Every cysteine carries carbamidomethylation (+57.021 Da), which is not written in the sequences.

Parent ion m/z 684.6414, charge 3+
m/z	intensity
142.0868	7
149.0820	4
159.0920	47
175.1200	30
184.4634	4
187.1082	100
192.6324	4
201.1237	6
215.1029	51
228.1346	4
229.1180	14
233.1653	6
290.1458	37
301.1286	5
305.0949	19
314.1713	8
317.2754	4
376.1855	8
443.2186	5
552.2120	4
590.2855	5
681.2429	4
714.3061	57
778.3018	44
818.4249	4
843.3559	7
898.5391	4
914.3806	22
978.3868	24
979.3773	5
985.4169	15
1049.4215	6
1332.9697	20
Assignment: DVVEFLNWAAEPEM[+15.9949]DDR [high]
Formula: C89H130N22O32S; Monoisotopic mass: 2050.8942 Da; Mass error: +4.0 ppm; Protein match: quinol--cytochrome-c reductase (SMACR_08476, A0A8S8ZGR1); Species: Sordaria macrospora; Observed mass: 2050.902 Da; Stretches of unproven order: D1-V2, L6-W8, A10-E11, M14-D15
What each peak is:
159.0920	imm(W)
175.1200	y1
187.1082	a2
201.1237	internal VE-CO
215.1029	b2
228.1346	internal LN
229.1180	internal VE
290.1458	y2
301.1286	internal NW
314.1713	b3
376.1855	internal VEF
443.2186	b4
552.2120	y4
590.2855	b5
681.2429	y5
714.3061	y6-CH4SO
778.3018	y6
914.3806	y8-CH4SO
978.3868	y8
985.4169	y9-CH4SO
1049.4215	y9

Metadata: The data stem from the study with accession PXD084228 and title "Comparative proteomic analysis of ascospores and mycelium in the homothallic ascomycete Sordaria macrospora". Organism: Sordaria macrospora. Sample conditions: genotype: wild type; medium: SWG medium. Protease used: trypsin. Run on Q Exactive HF, fragmented with HCD.